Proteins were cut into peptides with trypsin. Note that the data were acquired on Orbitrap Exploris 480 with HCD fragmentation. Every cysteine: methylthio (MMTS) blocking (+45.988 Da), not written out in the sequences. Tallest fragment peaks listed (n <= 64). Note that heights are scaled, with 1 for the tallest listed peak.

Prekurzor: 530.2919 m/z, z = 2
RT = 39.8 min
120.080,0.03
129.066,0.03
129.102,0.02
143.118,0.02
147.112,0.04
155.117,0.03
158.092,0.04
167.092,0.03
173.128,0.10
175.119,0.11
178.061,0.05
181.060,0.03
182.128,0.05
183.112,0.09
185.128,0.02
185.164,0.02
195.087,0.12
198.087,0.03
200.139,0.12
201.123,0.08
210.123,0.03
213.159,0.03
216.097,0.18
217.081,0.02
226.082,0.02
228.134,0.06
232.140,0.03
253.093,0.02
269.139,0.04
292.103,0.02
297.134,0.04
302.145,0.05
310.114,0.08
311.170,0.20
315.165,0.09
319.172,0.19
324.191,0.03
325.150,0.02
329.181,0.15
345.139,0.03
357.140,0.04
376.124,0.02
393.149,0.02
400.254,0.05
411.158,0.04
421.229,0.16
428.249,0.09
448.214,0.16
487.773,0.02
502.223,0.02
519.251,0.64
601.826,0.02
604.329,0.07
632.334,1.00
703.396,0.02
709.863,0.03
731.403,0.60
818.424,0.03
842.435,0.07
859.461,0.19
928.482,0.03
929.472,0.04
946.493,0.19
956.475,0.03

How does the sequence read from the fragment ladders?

Precursor: m/z 530.2919; charge: 2+; neutral mass: 1058.569 Da.

Series: y; read from: C-terminus; start: water plus a proton (19.018):
y1 175.119: +156.101 = R
y2 232.140: +57.021 = G
y3 319.172: +87.032 = S
y4 448.214: +129.042 = E
y5 519.251: +71.037 = A
y6 632.334: +113.083 = L/I
y7 731.403: +99.069 = V
y8 859.461: +128.058 = Q
y9 946.493: +87.032 = S
Subtract the last y ion from the whole peptide (MH+): 113.08 = L/I

The b ions, taken from the N-terminus, build up from a proton (1.007):
b2 201.123: +200.116 = tentatively L/I + S, or T + V, order unknown
b3 329.181: +128.058 = Q
b4 428.249: +99.068 = V

The peptide assignment is LSQVIAESGR, for which the calculated mass is 1058.572 Da. Caveat: nothing in these steps tells L from I.

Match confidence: almost certain
Peak assignments:
y6: 632.334
y5: 519.251
y7: 731.403
b3-H2O: 311.170
y3: 319.172
y8: 859.461
y9: 946.493
int SQ: 216.097
y4: 448.214
y8-H2O 2+: 421.229
b3: 329.181
int QV-CO: 200.139
y1: 175.119
a2: 173.128
b2-H2O: 183.112
b4: 428.249
int SQV: 315.165
b2: 201.123
y8-NH3: 842.435
int QV: 228.134
a4: 400.254
y3-NH3: 302.145
y9-NH3: 929.472
y1-NH3: 158.092
y9-H2O: 928.482
int SQ-H2O: 198.087
int AESG: 345.139
int VI: 213.159
y2: 232.140
y5-NH3: 502.223
int VI-CO: 185.164
int IA: 185.128
int ES: 217.081